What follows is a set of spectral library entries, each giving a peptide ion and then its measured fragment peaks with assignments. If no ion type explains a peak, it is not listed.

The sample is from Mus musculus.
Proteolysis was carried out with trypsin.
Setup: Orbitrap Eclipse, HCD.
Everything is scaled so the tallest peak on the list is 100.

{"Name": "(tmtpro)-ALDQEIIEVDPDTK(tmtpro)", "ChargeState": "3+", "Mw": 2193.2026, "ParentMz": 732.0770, "peaks": [
  {"Mz": 185.092, "abundance": 4, "ion": "internal-DP-CO"},
  {"Mz": 199.181, "abundance": 3, "ion": "internal-II-CO"},
  {"Mz": 201.123, "abundance": 1, "ion": "internal-LD-CO"},
  {"Mz": 213.087, "abundance": 7, "ion": "internal-DP"},
  {"Mz": 215.139, "abundance": 4, "ion": "internal-EI-CO"},
  {"Mz": 227.176, "abundance": 2, "ion": "internal-II"},
  {"Mz": 229.119, "abundance": 1, "ion": "internal-LD"},
  {"Mz": 243.134, "abundance": 10, "ion": "internal-EI"},
  {"Mz": 244.093, "abundance": 3, "ion": "internal-DQ"},
  {"Mz": 258.109, "abundance": 4, "ion": "internal-QE"},
  {"Mz": 305.215, "abundance": 5, "ion": "intact tag"},
  {"Mz": 314.135, "abundance": 2, "ion": "internal-PDT"},
  {"Mz": 328.114, "abundance": 2, "ion": "internal-DPD"},
  {"Mz": 348.257, "abundance": 1, "ion": "a1"},
  {"Mz": 356.219, "abundance": 1, "ion": "internal-EII"},
  {"Mz": 373.136, "abundance": 2, "ion": "internal-DQE"},
  {"Mz": 373.723, "abundance": 4, "ion": "y4-H2O²⁺"},
  {"Mz": 376.252, "abundance": 15, "ion": "b1"},
  {"Mz": 382.728, "abundance": 9, "ion": "y4²⁺"},
  {"Mz": 431.236, "abundance": 18, "ion": "y5-H2O²⁺"},
  {"Mz": 440.241, "abundance": 1, "ion": "y5²⁺"},
  {"Mz": 451.321, "abundance": 18, "ion": "y1"},
  {"Mz": 489.336, "abundance": 19, "ion": "b2"},
  {"Mz": 534.358, "abundance": 2, "ion": "y2-H2O"},
  {"Mz": 552.368, "abundance": 30, "ion": "y2"},
  {"Mz": 604.363, "abundance": 30, "ion": "b3"},
  {"Mz": 649.385, "abundance": 3, "ion": "y3-H2O"},
  {"Mz": 667.396, "abundance": 17, "ion": "y3"},
  {"Mz": 746.438, "abundance": 4, "ion": "y4-H2O"},
  {"Mz": 764.448, "abundance": 60, "ion": "y4"},
  {"Mz": 833.470, "abundance": 7, "ion": "a5"},
  {"Mz": 843.453, "abundance": 1, "ion": "b5-H2O"},
  {"Mz": 844.443, "abundance": 2, "ion": "b5-NH3"},
  {"Mz": 861.464, "abundance": 100, "ion": "b5"},
  {"Mz": 879.475, "abundance": 17, "ion": "y5"},
  {"Mz": 946.554, "abundance": 4, "ion": "a6"},
  {"Mz": 956.539, "abundance": 1, "ion": "b6-H2O"},
  {"Mz": 974.549, "abundance": 38, "ion": "b6"},
  {"Mz": 978.543, "abundance": 5, "ion": "y6"},
  {"Mz": 1087.632, "abundance": 6, "ion": "b7"},
  {"Mz": 1107.586, "abundance": 3, "ion": "y7"},
  {"Mz": 1216.676, "abundance": 5, "ion": "b8"},
  {"Mz": 1220.670, "abundance": 1, "ion": "y8"},
  {"Mz": 1221.674, "abundance": 1, "ion": "y8+i"},
  {"Mz": 1430.771, "abundance": 2, "ion": "b10"},
  {"Mz": 1431.775, "abundance": 3, "ion": "b10+i"}
]}
Chance of being right: 0.99

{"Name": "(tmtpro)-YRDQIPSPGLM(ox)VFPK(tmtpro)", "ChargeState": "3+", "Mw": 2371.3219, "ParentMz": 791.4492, "peaks": [
  {"Mz": 120.081, "abundance": 5, "ion": "Imm-F"},
  {"Mz": 155.082, "abundance": 2, "ion": "internal-PG"},
  {"Mz": 268.165, "abundance": 3, "ion": "internal-PGL"},
  {"Mz": 274.690, "abundance": 8, "ion": "y2²⁺"},
  {"Mz": 305.215, "abundance": 5, "ion": "intact tag"},
  {"Mz": 339.167, "abundance": 2, "ion": "internal-PSPG"},
  {"Mz": 370.207, "abundance": 6, "ion": "b3²⁺"},
  {"Mz": 394.180, "abundance": 2, "ion": "internal-M(ox)VF"},
  {"Mz": 415.202, "abundance": 7, "ion": "internal-PGLM(ox)"},
  {"Mz": 434.237, "abundance": 8, "ion": "b4²⁺"},
  {"Mz": 451.320, "abundance": 21, "ion": "y1"},
  {"Mz": 452.251, "abundance": 2, "ion": "internal-PSPGL"},
  {"Mz": 490.778, "abundance": 5, "ion": "b5²⁺"},
  {"Mz": 514.271, "abundance": 2, "ion": "internal-PGLM(ox)V"},
  {"Mz": 539.306, "abundance": 5, "ion": "b6²⁺"},
  {"Mz": 548.373, "abundance": 100, "ion": "y2"},
  {"Mz": 582.820, "abundance": 7, "ion": "b7²⁺"},
  {"Mz": 631.348, "abundance": 3, "ion": "b8²⁺"},
  {"Mz": 659.858, "abundance": 32, "ion": "b9²⁺"},
  {"Mz": 677.431, "abundance": 2, "ion": "y3-H2O"},
  {"Mz": 695.442, "abundance": 31, "ion": "y3"},
  {"Mz": 716.400, "abundance": 43, "ion": "b10²⁺"},
  {"Mz": 722.380, "abundance": 3, "ion": "b3-NH3"},
  {"Mz": 739.406, "abundance": 6, "ion": "b3"},
  {"Mz": 770.116, "abundance": 17, "ion": "prec-CH4SO³⁺"},
  {"Mz": 794.509, "abundance": 7, "ion": "y4"},
  {"Mz": 839.454, "abundance": 7, "ion": "b12²⁺"},
  {"Mz": 850.437, "abundance": 8, "ion": "b4-NH3"},
  {"Mz": 867.464, "abundance": 5, "ion": "b4"},
  {"Mz": 877.548, "abundance": 5, "ion": "y5-CH4SO"},
  {"Mz": 912.984, "abundance": 6, "ion": "b13²⁺"},
  {"Mz": 941.551, "abundance": 3, "ion": "y5"},
  {"Mz": 952.554, "abundance": 19, "ion": "a5"},
  {"Mz": 963.522, "abundance": 10, "ion": "b5-NH3"},
  {"Mz": 980.549, "abundance": 14, "ion": "b5"},
  {"Mz": 1136.638, "abundance": 13, "ion": "a7"},
  {"Mz": 1144.705, "abundance": 5, "ion": "y8-CH4SO"},
  {"Mz": 1146.622, "abundance": 3, "ion": "b7-H2O"},
  {"Mz": 1164.634, "abundance": 17, "ion": "b7"},
  {"Mz": 1290.715, "abundance": 3, "ion": "a9"},
  {"Mz": 1318.706, "abundance": 10, "ion": "b9"},
  {"Mz": 1403.797, "abundance": 12, "ion": "a10"},
  {"Mz": 1431.790, "abundance": 6, "ion": "b10"},
  {"Mz": 1514.829, "abundance": 5, "ion": "b11-CH4SO"},
  {"Mz": 1760.970, "abundance": 6, "ion": "b13-CH4SO"}
]}
Chance of being right: 0.99

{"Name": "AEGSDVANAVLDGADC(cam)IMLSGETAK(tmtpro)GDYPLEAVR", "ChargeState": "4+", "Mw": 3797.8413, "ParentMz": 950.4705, "peaks": [
  {"Mz": 175.119, "abundance": 50, "ion": "y1"},
  {"Mz": 201.087, "abundance": 14, "ion": "b2"},
  {"Mz": 244.093, "abundance": 18, "ion": "internal-DGA"},
  {"Mz": 257.125, "abundance": 10, "ion": "internal-ANA"},
  {"Mz": 286.141, "abundance": 13, "ion": "internal-DVA"},
  {"Mz": 305.215, "abundance": 19, "ion": "intact tag"},
  {"Mz": 340.187, "abundance": 12, "ion": "internal-PLE"},
  {"Mz": 345.225, "abundance": 31, "ion": "y3"},
  {"Mz": 356.193, "abundance": 12, "ion": "internal-VANA"},
  {"Mz": 359.120, "abundance": 13, "ion": "internal-DGAD"},
  {"Mz": 411.225, "abundance": 10, "ion": "internal-PLEA"},
  {"Mz": 442.157, "abundance": 8, "ion": "b5-H2O"},
  {"Mz": 460.169, "abundance": 11, "ion": "b5"},
  {"Mz": 541.226, "abundance": 26, "ion": "b6-H2O"},
  {"Mz": 559.236, "abundance": 14, "ion": "b6"},
  {"Mz": 630.275, "abundance": 9, "ion": "b7"},
  {"Mz": 684.405, "abundance": 38, "ion": "y6"},
  {"Mz": 726.413, "abundance": 10, "ion": "y10²⁺"},
  {"Mz": 727.293, "abundance": 11, "ion": "b8-NH3"},
  {"Mz": 761.932, "abundance": 13, "ion": "y11²⁺"},
  {"Mz": 762.440, "abundance": 24, "ion": "y11²⁺+i"},
  {"Mz": 798.331, "abundance": 16, "ion": "b9-NH3"},
  {"Mz": 812.457, "abundance": 16, "ion": "y12²⁺"},
  {"Mz": 812.958, "abundance": 20, "ion": "y12²⁺+i"},
  {"Mz": 815.355, "abundance": 26, "ion": "b9"},
  {"Mz": 847.469, "abundance": 100, "ion": "y7"},
  {"Mz": 897.401, "abundance": 12, "ion": "b10-NH3"},
  {"Mz": 905.489, "abundance": 30, "ion": "y14²⁺"},
  {"Mz": 905.990, "abundance": 54, "ion": "y14²⁺+i"},
  {"Mz": 914.423, "abundance": 26, "ion": "b10"},
  {"Mz": 940.500, "abundance": 9, "ion": "y15-NH3²⁺"},
  {"Mz": 962.498, "abundance": 13, "ion": "y8"},
  {"Mz": 1005.550, "abundance": 9, "ion": "y16²⁺"},
  {"Mz": 1019.517, "abundance": 40, "ion": "y9"},
  {"Mz": 1071.067, "abundance": 11, "ion": "y17²⁺"},
  {"Mz": 1300.668, "abundance": 9, "ion": "y21²⁺"}
]}
Chance of being right: 0.99

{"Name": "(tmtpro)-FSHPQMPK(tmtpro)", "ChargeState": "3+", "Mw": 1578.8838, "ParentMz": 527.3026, "peaks": [
  {"Mz": 110.072, "abundance": 11, "ion": "Imm-H"},
  {"Mz": 197.103, "abundance": 2, "ion": "internal-SH-CO"},
  {"Mz": 198.124, "abundance": 9, "ion": "internal-PQ-CO"},
  {"Mz": 225.099, "abundance": 1, "ion": "internal-SH"},
  {"Mz": 226.119, "abundance": 43, "ion": "internal-PQ"},
  {"Mz": 232.112, "abundance": 2, "ion": "internal-QM-CO"},
  {"Mz": 235.119, "abundance": 1, "ion": "internal-HP"},
  {"Mz": 260.106, "abundance": 1, "ion": "internal-QM"},
  {"Mz": 274.690, "abundance": 8, "ion": "y2²⁺"},
  {"Mz": 305.215, "abundance": 8, "ion": "intact tag"},
  {"Mz": 329.685, "abundance": 3, "ion": "b3-H2O²⁺"},
  {"Mz": 338.691, "abundance": 14, "ion": "b3²⁺"},
  {"Mz": 340.211, "abundance": 1, "ion": "y3²⁺"},
  {"Mz": 357.159, "abundance": 9, "ion": "internal-PQM"},
  {"Mz": 387.217, "abundance": 3, "ion": "b4²⁺"},
  {"Mz": 395.731, "abundance": 15, "ion": "y4-NH3²⁺"},
  {"Mz": 424.288, "abundance": 6, "ion": "a1"},
  {"Mz": 444.253, "abundance": 4, "ion": "y5-NH3²⁺"},
  {"Mz": 451.247, "abundance": 34, "ion": "b5²⁺"},
  {"Mz": 451.320, "abundance": 21, "ion": "y1"},
  {"Mz": 452.283, "abundance": 17, "ion": "b1"},
  {"Mz": 452.766, "abundance": 4, "ion": "y5²⁺"},
  {"Mz": 511.320, "abundance": 4, "ion": "a2"},
  {"Mz": 516.767, "abundance": 4, "ion": "b6²⁺"},
  {"Mz": 530.362, "abundance": 1, "ion": "y2-H2O"},
  {"Mz": 539.315, "abundance": 40, "ion": "b2"},
  {"Mz": 548.373, "abundance": 100, "ion": "y2"},
  {"Mz": 648.379, "abundance": 32, "ion": "a3"},
  {"Mz": 658.363, "abundance": 10, "ion": "b3-H2O"},
  {"Mz": 661.403, "abundance": 2, "ion": "y3-H2O"},
  {"Mz": 676.374, "abundance": 52, "ion": "b3"},
  {"Mz": 679.413, "abundance": 26, "ion": "y3"},
  {"Mz": 790.446, "abundance": 8, "ion": "y4-NH3"},
  {"Mz": 807.472, "abundance": 3, "ion": "y4"},
  {"Mz": 873.491, "abundance": 2, "ion": "a5"},
  {"Mz": 901.485, "abundance": 5, "ion": "b5"},
  {"Mz": 904.524, "abundance": 12, "ion": "y5"},
  {"Mz": 1004.530, "abundance": 3, "ion": "a6"},
  {"Mz": 1032.526, "abundance": 4, "ion": "b6"}
]}
Chance of being right: 0.99